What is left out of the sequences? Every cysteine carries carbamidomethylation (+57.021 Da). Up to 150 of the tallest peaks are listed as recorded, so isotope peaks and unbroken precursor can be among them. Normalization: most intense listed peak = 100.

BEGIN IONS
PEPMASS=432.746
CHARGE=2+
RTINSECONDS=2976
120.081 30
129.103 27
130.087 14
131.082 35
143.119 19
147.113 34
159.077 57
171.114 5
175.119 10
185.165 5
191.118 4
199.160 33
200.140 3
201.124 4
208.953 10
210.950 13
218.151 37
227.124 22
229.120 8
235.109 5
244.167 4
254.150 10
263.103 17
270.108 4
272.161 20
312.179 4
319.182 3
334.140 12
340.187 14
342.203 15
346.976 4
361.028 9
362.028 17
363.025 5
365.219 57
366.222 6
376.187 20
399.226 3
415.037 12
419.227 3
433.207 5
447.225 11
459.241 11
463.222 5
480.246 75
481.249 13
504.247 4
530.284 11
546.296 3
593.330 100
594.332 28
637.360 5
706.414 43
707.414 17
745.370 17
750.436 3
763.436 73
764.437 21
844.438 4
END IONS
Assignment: TGLIDFAK, probability 0.99
Modifications: none | Backbone bonds with an ion: 7 of 7 | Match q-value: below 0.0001 | Protein's organism: Brucella abortus | Precursor neutral mass: 863.477 Da | Order not shown by the fragments: none
Peak assignments:
147.113,y1
218.151,y2
365.219,y3
480.246,y4
593.330,y5
706.414,y6
763.436,y7
159.077,b2
272.161,b3
129.103,y1-H2O
130.087,y1-NH3
200.140,y2-H2O
201.124,y2-NH3
463.222,y4-NH3
254.150,b3-H2O
131.082,a2
244.167,a3
143.119,internal GL-CO
171.114,internal GL
229.120,internal ID
235.109,internal DF-CO
263.103,internal DF
334.140,internal DFA
342.203,internal LID
376.187,internal IDF
399.226,internal GLID
447.225,internal IDFA
120.081,imm(F)
366.222,y3 isotope
481.249,y4 isotope
594.332,y5 isotope
707.414,y6 isotope
764.437,y7 isotope

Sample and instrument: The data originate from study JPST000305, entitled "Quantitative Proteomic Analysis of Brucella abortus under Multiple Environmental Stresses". Sample origin: Brucella abortus. Brucella abortus was exposed for 3 h to seven single stresses (serum, nutrient starvation, acid/heat/salt/osmotic, peroxide/nitric oxide, oxygen deficiency, iron limitation, polymyxin B) and a combined multi-stress, then compared with a control grown in tryptic soy broth. Label-free proteomics quantified the proteome changes, with two biological and two technical replicates per condition. Recorded for this sample: strain: 104-M; material: cells. Protease: trypsin. MS instrument: Q Exactive.